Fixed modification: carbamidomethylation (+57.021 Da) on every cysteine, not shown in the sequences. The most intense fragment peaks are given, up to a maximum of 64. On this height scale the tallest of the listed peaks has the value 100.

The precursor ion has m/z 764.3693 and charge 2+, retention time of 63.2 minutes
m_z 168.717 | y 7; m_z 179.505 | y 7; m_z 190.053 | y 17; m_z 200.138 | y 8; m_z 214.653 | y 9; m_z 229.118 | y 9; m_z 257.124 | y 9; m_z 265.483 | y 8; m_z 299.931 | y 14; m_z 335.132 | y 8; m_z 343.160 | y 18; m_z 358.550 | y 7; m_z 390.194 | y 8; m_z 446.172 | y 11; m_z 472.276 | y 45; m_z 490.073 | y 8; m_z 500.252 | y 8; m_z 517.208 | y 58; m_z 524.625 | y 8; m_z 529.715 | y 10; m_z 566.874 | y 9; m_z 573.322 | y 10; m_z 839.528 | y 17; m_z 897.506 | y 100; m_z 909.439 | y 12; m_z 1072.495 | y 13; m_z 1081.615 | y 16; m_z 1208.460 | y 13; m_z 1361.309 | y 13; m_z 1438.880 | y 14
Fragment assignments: b2 (229.12), b3 (343.16), y3 (390.19), y4-H2O (500.25), y7 (909.44), y8 (1072.50)
Interpretation: IDNIYDYLQNEK
Probability: 90%
Mods: none | Chemical formula: C68H102N16O24 | Error: -0.8 ppm | Cleavages seen: 5 of 11 | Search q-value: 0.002

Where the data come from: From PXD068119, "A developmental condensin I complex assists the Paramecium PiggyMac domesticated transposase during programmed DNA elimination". Biological source: Paramecium tetraurelia. Proteolysis: trypsin. Tandem mass spectra were obtained on timsTOF Pro 2.